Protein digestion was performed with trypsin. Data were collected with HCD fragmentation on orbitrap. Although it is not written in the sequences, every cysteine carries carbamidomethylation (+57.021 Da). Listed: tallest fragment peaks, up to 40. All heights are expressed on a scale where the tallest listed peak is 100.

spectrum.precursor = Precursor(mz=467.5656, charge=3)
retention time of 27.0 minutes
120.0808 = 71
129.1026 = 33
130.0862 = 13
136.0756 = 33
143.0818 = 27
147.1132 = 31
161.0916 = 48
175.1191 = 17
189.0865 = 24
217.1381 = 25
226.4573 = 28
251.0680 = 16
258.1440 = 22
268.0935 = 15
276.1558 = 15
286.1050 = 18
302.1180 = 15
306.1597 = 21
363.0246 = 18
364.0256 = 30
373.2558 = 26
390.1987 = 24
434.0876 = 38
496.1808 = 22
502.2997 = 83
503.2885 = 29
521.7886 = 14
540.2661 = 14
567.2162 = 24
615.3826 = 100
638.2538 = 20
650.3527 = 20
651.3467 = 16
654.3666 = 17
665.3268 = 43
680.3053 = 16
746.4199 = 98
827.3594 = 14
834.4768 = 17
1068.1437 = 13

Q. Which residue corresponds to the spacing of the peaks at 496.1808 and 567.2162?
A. Spacing 71.0354 -> alanine (A), residue mass 71.0371.

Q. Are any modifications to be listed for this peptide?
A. Yes, modified as follows: deamidation on N2.

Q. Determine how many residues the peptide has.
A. Residues: 13.

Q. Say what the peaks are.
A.
y1 147.1132
y2 276.1558
y3 390.1987
y4 503.2885
y5 650.3527
y7 834.4768
y9^2 521.7886
y12^2 665.3268
b5 496.1808
b6 567.2162
b7 638.2538
y1-H2O 129.1026
y1-NH3 130.0862
y2-H2O 258.1440
immonium F 120.0808

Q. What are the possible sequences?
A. {"AN(+0.98)GDHAAIFLNEK": "98%"}

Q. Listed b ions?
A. b5, b6 and b7.

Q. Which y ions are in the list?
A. y1, y2, y3, y4, y5, y7, y9 and y12.